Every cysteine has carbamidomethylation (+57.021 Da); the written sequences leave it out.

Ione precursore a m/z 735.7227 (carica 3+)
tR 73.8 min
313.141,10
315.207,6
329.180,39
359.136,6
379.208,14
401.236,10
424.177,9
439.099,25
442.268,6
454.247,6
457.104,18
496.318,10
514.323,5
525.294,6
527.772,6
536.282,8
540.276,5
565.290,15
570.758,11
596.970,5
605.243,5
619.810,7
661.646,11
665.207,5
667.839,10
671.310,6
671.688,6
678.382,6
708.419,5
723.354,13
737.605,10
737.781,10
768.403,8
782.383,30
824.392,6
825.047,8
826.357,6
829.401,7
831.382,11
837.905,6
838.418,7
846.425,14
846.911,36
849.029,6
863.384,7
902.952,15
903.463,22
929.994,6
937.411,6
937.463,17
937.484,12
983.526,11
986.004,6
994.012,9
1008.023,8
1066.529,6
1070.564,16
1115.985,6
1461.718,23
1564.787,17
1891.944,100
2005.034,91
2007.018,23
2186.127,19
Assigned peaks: y3 at 379.208 | y4 at 565.290 | y5 at 678.382 | y8 at 983.526 | y9 at 1070.564 | y11^2 at 667.839 | y13^2 at 782.383 | y14^2 at 846.425 | y15^2 at 902.952 | y16 at 1891.944 | y17 at 2005.034 | b4 at 401.236 | b5 at 514.323 | y12-17^2 at 723.354 | y14-17^2 at 837.905 | y16-18^2 at 937.463 | y17-18^2 at 994.012 | b5-18 at 496.318 | SLQ internal at 329.180 | LSLQ internal at 442.268
Shortlist: {"TVLSLQTQTYSPHALWGFR": "99%"}
Modifications: none | Calculated monoisotopic mass: 2204.1378 Da | Intensity explained: 50% | Bond coverage: 11 of 18 | Source protein: Hypothetical lipoprotein (Fjoh_2958, A5FFP7) | Location: 503-521 | Organism: Flavobacterium johnsoniae | Observed mass: 2204.146 Da | Order not shown by the fragments: T1-V2, T7-Q8, T9-Y10, P12-A14, G17-R19

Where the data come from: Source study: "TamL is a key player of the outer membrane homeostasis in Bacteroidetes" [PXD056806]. The sample was prepared from Flavobacterium johnsoniae. Sample details: medium: CYE medium. The digestion used trypsin. The instrument in this experiment was timsTOF Pro.